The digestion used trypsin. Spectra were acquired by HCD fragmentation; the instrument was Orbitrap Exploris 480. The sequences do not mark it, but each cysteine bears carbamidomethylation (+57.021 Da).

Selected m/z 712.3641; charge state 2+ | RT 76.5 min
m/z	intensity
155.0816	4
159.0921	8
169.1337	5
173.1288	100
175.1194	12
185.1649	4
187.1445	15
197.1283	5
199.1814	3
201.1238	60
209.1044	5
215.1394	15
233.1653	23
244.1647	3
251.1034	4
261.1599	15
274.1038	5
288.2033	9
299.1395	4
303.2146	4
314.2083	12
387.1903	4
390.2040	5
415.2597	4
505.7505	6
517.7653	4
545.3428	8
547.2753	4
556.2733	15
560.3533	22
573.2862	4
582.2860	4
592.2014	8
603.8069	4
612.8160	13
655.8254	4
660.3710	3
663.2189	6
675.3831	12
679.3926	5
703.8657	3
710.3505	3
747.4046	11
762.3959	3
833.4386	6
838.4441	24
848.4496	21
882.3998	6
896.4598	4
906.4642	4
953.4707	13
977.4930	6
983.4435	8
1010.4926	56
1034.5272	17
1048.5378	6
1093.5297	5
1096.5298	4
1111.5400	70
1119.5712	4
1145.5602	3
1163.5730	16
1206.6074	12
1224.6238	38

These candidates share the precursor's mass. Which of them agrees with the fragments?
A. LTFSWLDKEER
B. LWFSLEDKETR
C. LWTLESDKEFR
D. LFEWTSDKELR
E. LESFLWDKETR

LFEWTSDKELR, choice D. Matching b and y ions: 3 for A, 3 for B, 2 for C, 13 for D and 2 for E.

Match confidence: 99%
Fragment ions: 159.0921 -> W immonium, 175.1194 -> y1, 233.1653 -> a2, 261.1599 -> b2, 288.2033 -> y2, 390.2040 -> b3, 517.7653 -> y8++, 545.3428 -> y4, 573.2862 -> y9-H2O++, 582.2860 -> y9++, 655.8254 -> y10++, 660.3710 -> y5, 747.4046 -> y6, 848.4496 -> y7, 1034.5272 -> y8, 1145.5602 -> y9-H2O, 1163.5730 -> y9